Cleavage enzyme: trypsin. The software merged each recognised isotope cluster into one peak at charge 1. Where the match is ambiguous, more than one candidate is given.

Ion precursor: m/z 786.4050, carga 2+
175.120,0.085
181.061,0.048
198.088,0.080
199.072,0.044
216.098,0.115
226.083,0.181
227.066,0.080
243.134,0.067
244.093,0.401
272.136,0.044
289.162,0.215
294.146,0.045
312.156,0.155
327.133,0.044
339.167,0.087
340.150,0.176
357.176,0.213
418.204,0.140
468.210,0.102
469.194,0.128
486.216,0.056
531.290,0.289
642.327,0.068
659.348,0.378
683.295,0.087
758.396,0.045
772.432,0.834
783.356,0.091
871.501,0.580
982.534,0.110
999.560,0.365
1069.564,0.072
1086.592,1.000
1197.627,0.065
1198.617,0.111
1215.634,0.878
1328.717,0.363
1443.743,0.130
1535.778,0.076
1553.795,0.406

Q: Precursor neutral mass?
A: 1570.795 Da, which is the difference m/z − 1.00728 multiplied by 2.

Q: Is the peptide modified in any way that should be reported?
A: No, none to report.

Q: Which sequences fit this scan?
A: QDIESQVLQLENR (prob. 99%)

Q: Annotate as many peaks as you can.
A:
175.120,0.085 [y1]
181.061,0.048 [unknown]
198.088,0.080 [unknown]
199.072,0.044 [unknown]
216.098,0.115 [a2]
226.083,0.181 [b2-H2O]
227.066,0.080 [b2-NH3]
243.134,0.067 [int IE]
244.093,0.401 [b2]
272.136,0.044 [y2-NH3]
289.162,0.215 [y2]
294.146,0.045 [unknown]
312.156,0.155 [unknown]
327.133,0.044 [unknown]
339.167,0.087 [b3-H2O]
340.150,0.176 [b3-NH3]
357.176,0.213 [b3]
418.204,0.140 [y3]
468.210,0.102 [b4-H2O]
469.194,0.128 [b4-NH3]
486.216,0.056 [b4]
531.290,0.289 [y4]
642.327,0.068 [y5-NH3]
659.348,0.378 [y5]
683.295,0.087 [b6-H2O]
758.396,0.045 [unknown]
772.432,0.834 [y6]
783.356,0.091 [b7-NH3]
871.501,0.580 [y7]
982.534,0.110 [y8-NH3]
999.560,0.365 [y8]
1069.564,0.072 [y9-NH3]
1086.592,1.000 [y9]
1197.627,0.065 [y10-H2O]
1198.617,0.111 [y10-NH3]
1215.634,0.878 [y10]
1328.717,0.363 [y11]
1443.743,0.130 [y12]
1535.778,0.076 [unknown]
1553.795,0.406 [unknown]

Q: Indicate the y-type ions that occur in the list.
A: y1, y2, y3, y4, y5, y6, y7, y8, y9, y10, y11 and y12.

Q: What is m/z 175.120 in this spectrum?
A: That's y1 at m/z 175.120, in other words the last residue (R), charge 1+.

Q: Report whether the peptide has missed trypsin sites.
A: The peptide contains none.

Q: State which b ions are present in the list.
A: b2, b3 and b4.